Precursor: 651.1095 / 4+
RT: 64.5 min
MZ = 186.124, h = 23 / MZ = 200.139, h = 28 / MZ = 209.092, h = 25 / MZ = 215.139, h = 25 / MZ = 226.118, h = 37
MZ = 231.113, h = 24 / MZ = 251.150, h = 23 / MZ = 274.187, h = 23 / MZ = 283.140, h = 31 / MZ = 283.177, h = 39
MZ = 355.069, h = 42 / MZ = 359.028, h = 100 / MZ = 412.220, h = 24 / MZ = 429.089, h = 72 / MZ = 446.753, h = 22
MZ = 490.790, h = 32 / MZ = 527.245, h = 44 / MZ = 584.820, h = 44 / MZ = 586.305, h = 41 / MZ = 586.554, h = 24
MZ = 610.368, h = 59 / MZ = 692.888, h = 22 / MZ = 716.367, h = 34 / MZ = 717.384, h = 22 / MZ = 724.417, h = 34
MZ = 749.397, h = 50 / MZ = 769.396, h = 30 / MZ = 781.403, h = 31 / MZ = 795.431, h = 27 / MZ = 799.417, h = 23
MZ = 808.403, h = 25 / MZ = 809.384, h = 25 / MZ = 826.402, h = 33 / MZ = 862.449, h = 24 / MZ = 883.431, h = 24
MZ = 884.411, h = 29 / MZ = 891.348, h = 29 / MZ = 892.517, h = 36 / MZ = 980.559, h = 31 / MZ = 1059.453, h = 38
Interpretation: ADPGIPPPPRAPAPVPPGTVTQVDVR
Confidence: 60%
Other possibilities: something else 40%
Measured neutral mass: 2600.409 Da
Labelled peaks: y(2) at 274.187, y(6) at 717.384, y(11)^2+ at 584.820, y(7)-NH3 at 799.417

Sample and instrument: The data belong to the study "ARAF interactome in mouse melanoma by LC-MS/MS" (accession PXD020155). Source organism: Mus musculus. Recorded for this sample: strain: NRAS-mutated mouse melanoma cells; material: cultured melanoma cells; medium: HAM F-12 with 10% fetal bovine serum; extract: anti-ARAF immunoprecipitation, on-bead tryptic digest. For digestion, trypsin was used. Spectra were acquired by HCD fragmentation; the instrument was Q Exactive HF-X.